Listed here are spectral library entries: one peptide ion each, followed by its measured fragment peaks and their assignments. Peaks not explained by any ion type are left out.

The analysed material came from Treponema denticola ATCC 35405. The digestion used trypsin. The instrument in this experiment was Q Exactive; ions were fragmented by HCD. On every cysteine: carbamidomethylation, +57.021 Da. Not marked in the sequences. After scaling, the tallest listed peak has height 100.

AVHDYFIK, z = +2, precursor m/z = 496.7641
	120.081=58 = imm(F)
	129.102=100 = y(1)-H2O
	130.086=75 = y(1)-NH3
	136.076=46 = imm(Y)
	143.118=56 = a(2)
	147.113=66 = y(1)
	171.113=8 = b(2)
	242.187=4 = y(2)-H2O
	251.103=12 = internal DY-CO
	253.094=62 = internal HD
	260.198=22 = y(2)
	279.099=21 = internal DY
	283.145=11 = internal YF-CO
	290.161=13 = b(3)-H2O
	308.172=18 = b(3)
	311.140=10 = internal YF
	352.162=4 = internal VHD
	407.266=4 = y(3)
	411.712=23 = y(6)²⁺
	416.157=40 = internal HDY
	423.199=30 = b(4)
	426.168=12 = internal DYF
	558.271=16 = a(5)
	563.226=44 = internal HDYF
	570.329=11 = y(4)
	586.263=23 = b(5)
	685.359=17 = y(5)
	705.333=9 = a(6)
	733.333=9 = b(6)
	822.416=9 = y(6)
Probability correct: 0.99

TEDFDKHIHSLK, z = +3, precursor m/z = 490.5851
	120.081=44 = imm(F)
	129.102=100 = y(1)-H2O
	130.086=20 = y(1)-NH3
	147.113=23 = y(1)
	203.103=26 = a(2)
	231.097=4 = b(2)
	260.197=4 = y(2)
	338.183=5 = internal IHS
	347.230=7 = y(3)
	466.278=4 = y(4)-H2O
	484.289=8 = y(4)
	597.371=4 = y(5)
	734.426=7 = y(6)
Probability correct: 0.99

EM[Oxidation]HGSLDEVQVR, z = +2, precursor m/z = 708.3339
	158.093=11 = y(1)-NH3
	175.119=66 = y(1)
	195.089=23 = internal HG
	213.088=6 = b(2)-CH4SO
	228.136=5 = internal VQ
	245.078=7 = internal DE
	257.161=19 = y(2)-NH3
	274.188=13 = y(2)
	282.122=6 = internal HGS
	350.147=13 = b(3)-CH4SO
	385.222=5 = y(3)-NH3
	396.136=6 = b(3)-H2O
	402.249=8 = y(3)
	501.315=12 = y(4)
	561.289=12 = y(10)-H2O²⁺
	570.295=39 = y(10)²⁺
	630.359=36 = y(5)
	745.385=25 = y(6)
	858.468=21 = y(7)
	945.499=37 = y(8)
	1002.523=100 = y(9)
	1139.581=18 = y(10)
Probability correct: 0.99

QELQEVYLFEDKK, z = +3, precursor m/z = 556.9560
	120.081=45 = imm(F)
	129.102=63 = y(1)-H2O
	130.087=12 = y(1)-NH3
	136.076=100 = imm(Y)
	147.113=21 = y(1)
	201.124=5 = internal EV-CO
	229.118=4 = internal EV
	230.115=5 = a(2)
	233.165=5 = internal LF-CO
	240.098=8 = b(2)-H2O
	241.083=9 = b(2)-NH3
	242.150=8 = internal LQ
	244.130=10 = internal DK
	249.160=8 = internal YL-CO
	258.109=11 = b(2)
	261.161=4 = internal LF
	275.208=13 = y(2)
	277.119=4 = internal FE
	277.155=5 = internal YL
	353.185=5 = b(3)-H2O
	354.166=5 = b(3)-NH3
	371.194=8 = b(3)
	390.236=7 = y(3)
	392.145=5 = internal FED
	481.242=7 = b(4)-H2O
	519.284=7 = y(4)
	610.284=14 = b(5)-H2O
	611.273=5 = b(5)-NH3
	666.348=20 = y(5)
	709.357=6 = b(6)-H2O
	779.428=9 = y(6)
	942.487=8 = y(7)
Probability correct: 0.99

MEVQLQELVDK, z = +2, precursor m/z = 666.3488
	129.102=25 = y(1)-H2O
	130.087=15 = y(1)-NH3
	147.113=22 = y(1)
	214.155=5 = internal QL-CO
	215.139=4 = internal EL-CO
	225.124=7 = internal EL-H2O
	228.134=21 = internal VQ
	233.096=73 = a(2)
	242.150=17 = internal QL
	243.134=6 = internal EL
	244.130=5 = y(2)-H2O
	258.108=16 = internal QE
	261.091=100 = b(2)
	262.140=30 = y(2)
	339.166=8 = internal EVQ-H2O
	341.218=4 = internal VQL
	353.183=17 = internal LQE-H2O
	357.179=5 = internal EVQ
	360.159=11 = b(3)
	361.208=18 = y(3)
	370.209=4 = internal QLQ
	371.193=31 = internal LQE
	470.260=5 = internal EVQL
	474.294=16 = y(4)
	477.767=6 = y(8)-H2O²⁺
	484.279=7 = internal LQEL
	499.250=5 = internal QLQE
	585.321=5 = y(5)-H2O
	603.337=15 = y(5)
	714.368=12 = y(6)-NH3
	731.392=9 = y(6)
	844.479=22 = y(7)
	955.515=12 = y(8)-NH3
	972.536=6 = y(8)
	1071.613=10 = y(9)
Probability correct: 0.99

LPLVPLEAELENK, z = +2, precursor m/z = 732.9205
	129.102=13 = y(1)-H2O
	130.086=5 = y(1)-NH3
	147.113=7 = y(1)
	183.149=52 = a(2)
	185.165=3 = internal LV-CO
	201.087=4 = internal EA
	211.144=100 = b(2)
	213.160=2 = internal LV
	215.139=3 = internal LE-CO
	243.133=6 = internal LE
	244.093=2 = internal EN
	244.129=3 = y(2)-NH3
	261.156=10 = y(2)
	306.217=7 = b(3)-H2O
	310.213=18 = internal PLV
	314.172=4 = internal LEA
	324.228=30 = b(3)
	330.130=4 = internal EAE
	340.187=19 = internal PLE
	357.176=3 = internal LEN
	372.186=5 = y(3)-H2O
	390.197=3 = y(3)
	395.302=12 = a(4)
	411.224=11 = internal PLEA
	423.297=8 = b(4)
	443.213=3 = internal LEAE
	503.283=8 = y(4)
	521.774=3 = y(9)²⁺
	540.268=18 = internal PLEAE
	632.323=4 = y(5)
	653.351=11 = internal PLEAEL
	703.363=7 = y(6)
	832.404=5 = y(7)
	945.493=3 = y(8)
	1025.513=3 = y(9)-NH3
	1042.542=25 = y(9)
	1141.615=2 = y(10)
Probability correct: 0.99